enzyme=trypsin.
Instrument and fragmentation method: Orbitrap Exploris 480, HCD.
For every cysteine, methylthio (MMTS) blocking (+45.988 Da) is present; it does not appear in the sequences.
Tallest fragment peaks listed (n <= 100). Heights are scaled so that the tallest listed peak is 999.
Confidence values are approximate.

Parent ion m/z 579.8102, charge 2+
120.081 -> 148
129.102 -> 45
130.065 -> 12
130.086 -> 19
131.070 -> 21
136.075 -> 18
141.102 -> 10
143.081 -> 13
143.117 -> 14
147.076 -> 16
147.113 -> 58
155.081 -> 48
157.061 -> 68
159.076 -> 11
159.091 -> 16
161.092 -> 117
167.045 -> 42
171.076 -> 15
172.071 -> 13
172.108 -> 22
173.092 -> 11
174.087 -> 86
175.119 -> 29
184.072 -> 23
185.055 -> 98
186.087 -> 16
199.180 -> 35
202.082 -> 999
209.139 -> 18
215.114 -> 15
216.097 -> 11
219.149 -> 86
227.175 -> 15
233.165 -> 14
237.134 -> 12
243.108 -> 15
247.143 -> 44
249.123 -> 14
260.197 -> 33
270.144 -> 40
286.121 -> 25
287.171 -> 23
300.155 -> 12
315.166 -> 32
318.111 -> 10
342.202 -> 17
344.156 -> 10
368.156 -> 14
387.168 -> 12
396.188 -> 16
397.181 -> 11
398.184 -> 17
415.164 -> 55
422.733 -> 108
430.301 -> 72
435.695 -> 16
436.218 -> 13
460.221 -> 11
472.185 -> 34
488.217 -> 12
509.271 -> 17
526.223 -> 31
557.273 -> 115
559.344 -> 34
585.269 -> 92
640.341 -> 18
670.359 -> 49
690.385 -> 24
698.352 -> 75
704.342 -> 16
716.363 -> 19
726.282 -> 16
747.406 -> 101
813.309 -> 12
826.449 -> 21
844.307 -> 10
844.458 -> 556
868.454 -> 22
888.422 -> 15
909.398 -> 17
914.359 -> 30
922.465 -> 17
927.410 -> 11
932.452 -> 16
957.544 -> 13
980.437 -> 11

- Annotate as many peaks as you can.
  y_1-H2O	129.10
y_1-NH3	130.09
y_1	147.11
PG internal	155.08
a_2	174.09
b_2-H2O	184.07
b_2-NH3	185.06
LL-CO internal	199.18
b_2	202.08
LL internal	227.18
y_2	260.20
PGM internal	286.12
a_3	287.17
EGL internal	300.16
b_3	315.17
GME internal	318.11
PGME internal	415.16
y_8²⁺	422.73
y_4	430.30
PGMEG internal	472.19
y_5	559.34
PGMEGL internal	585.27
y_6	690.39
y_7	747.41
y_8-H2O	826.45
y_8	844.46
y_9	957.54

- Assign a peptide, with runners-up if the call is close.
  SNIPGMEGLLK (prob. 99%)

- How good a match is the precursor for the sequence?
  Calculated m/z 579.8130 implies an error of -4.8 ppm.